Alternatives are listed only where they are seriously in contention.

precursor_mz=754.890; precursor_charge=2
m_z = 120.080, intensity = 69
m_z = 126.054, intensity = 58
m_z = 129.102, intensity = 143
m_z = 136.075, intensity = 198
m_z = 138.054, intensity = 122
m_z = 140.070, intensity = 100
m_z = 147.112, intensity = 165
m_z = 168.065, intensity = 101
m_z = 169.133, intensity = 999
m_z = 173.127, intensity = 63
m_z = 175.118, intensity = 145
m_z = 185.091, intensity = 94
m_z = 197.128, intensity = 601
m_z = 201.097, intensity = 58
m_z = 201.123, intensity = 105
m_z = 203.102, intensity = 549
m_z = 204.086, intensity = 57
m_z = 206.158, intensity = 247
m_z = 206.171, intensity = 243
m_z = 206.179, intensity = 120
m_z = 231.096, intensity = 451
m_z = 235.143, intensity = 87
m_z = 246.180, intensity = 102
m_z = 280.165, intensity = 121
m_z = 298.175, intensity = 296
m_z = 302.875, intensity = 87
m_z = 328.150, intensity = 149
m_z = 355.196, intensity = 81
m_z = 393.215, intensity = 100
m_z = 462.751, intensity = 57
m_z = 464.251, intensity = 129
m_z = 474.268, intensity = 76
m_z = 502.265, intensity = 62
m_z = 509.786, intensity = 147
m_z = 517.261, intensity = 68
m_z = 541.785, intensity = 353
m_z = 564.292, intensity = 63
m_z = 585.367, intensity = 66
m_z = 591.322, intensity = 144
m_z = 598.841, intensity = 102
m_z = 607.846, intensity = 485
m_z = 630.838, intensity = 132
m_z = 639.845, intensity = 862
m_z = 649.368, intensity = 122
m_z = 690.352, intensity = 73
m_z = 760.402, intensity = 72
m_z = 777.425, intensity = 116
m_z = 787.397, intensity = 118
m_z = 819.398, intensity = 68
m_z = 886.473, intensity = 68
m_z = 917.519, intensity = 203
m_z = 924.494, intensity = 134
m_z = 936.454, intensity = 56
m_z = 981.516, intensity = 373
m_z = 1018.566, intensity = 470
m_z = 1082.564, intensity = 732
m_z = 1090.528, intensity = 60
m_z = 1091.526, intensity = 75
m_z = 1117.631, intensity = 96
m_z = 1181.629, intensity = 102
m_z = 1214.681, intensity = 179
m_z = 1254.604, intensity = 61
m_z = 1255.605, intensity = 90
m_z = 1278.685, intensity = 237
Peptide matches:
#1 TEPVTGFQK(cam)AM(ox)VK (confidence 0.90)
Share of listed intensity explained: 77%
Protein match: Lipoamide acyltransferase component of branched-chain alpha-keto acid dehydrogenase complex, mitochondrial (Dbt, P53395)
Stretches of unproven order: T1-E2
Peak assignments:
120.08: imm(F)
129.10: y1-18
147.11: y1
169.13: internal PV-28
173.13: internal VT-28
197.13: internal PV
201.12: internal VT
203.10: a2
231.10: b2
246.18: y2
280.17: internal PVT-18
298.18: internal PVT
328.15: b3
355.20: internal PVTG
393.22: y3
462.75: y7^2+
464.25: y4
502.27: internal PVTGF
509.79: y9-64^2+
541.79: y9^2+
585.37: y5-64
591.32: y10^2+
607.85: y11-64^2+
630.84: y11-18^2+
639.85: y11^2+
649.37: y5
760.40: y6-17
777.43: y6
917.52: y8-64
924.49: y7
981.52: y8
1018.57: y9-64
1082.56: y9
1117.63: y10-64
1181.63: y10
1214.68: y11-64
1278.69: y11

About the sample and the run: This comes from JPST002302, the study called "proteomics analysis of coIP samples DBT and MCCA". The sample was sourced from Mus musculus. The protease here was trypsin. Fragment spectra were generated by HCD and measured on Q Exactive.